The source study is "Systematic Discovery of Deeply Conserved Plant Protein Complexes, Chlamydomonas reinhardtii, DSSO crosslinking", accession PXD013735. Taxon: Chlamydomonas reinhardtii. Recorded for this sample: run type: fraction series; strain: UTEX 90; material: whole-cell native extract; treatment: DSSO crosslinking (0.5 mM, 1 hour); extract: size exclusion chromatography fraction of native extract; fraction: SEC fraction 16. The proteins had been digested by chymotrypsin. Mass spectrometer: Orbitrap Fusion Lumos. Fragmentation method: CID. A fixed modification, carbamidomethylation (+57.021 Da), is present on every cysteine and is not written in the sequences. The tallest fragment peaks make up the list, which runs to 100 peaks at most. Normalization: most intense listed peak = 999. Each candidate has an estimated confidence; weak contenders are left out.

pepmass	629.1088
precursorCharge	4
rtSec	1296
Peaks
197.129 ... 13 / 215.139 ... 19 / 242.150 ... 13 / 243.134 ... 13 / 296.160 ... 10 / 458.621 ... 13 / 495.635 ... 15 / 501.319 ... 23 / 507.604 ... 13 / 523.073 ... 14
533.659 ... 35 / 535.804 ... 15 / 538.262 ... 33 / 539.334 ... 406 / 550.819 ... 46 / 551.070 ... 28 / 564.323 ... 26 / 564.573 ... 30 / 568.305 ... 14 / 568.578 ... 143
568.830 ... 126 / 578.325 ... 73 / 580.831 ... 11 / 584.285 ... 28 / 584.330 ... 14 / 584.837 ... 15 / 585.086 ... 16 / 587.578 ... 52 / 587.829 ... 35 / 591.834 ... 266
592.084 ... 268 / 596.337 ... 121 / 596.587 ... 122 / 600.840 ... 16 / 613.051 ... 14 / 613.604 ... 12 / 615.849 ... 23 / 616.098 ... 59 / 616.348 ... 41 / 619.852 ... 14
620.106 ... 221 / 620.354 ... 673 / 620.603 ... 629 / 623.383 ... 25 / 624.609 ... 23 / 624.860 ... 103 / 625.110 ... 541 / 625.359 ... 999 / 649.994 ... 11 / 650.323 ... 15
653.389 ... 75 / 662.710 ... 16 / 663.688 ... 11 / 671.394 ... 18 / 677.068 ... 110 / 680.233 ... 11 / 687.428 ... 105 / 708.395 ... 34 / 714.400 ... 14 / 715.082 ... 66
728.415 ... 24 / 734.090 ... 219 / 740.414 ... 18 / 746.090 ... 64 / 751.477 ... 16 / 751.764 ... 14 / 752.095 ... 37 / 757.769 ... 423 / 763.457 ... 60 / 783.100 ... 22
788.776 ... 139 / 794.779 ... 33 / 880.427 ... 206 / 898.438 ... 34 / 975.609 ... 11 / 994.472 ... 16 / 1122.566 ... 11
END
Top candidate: ELAGNAARDNKKNRIVPRHIQL
Match confidence: 0.99
Formula: C107H185N39O31 | Calculated monoisotopic mass: 2512.4099 Da | Mass error: -1.5 ppm | Bonds covered: 14 of 21 | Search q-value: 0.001 | Order not fixed by the main ion series: E1-L2, A7-D9, N13-R14, I15-V16, P17-H19
Peaks accounted for:
763.457: y(6)
975.609: y(8)
623.383: y(10)++
687.428: y(11)++
458.621: y(11)+++
751.477: y(12)++
501.319: y(12)+++
539.334: y(13)+++
653.389: y(16)+++
677.068: y(17)+++
715.082: y(18)+++
734.090: y(19)+++
550.819: y(19)++++
757.769: y(20)+++
568.578: y(20)++++
243.134: b(2)
898.438: b(9)
584.330: b(16)+++
714.400: b(19)+++
752.095: b(20)+++
794.779: b(21)+++
242.150: y(2)-H2O
296.160: b(3)-H2O
538.262: b(6)-H2O
880.427: b(9)-H2O
994.472: b(10)-H2O
1122.566: b(11)-H2O
215.139: a(2)
624.609: parent-H2O++++
624.860: parent-NH3++++
551.070: y(19)++++ isotope
568.830: y(20)++++ isotope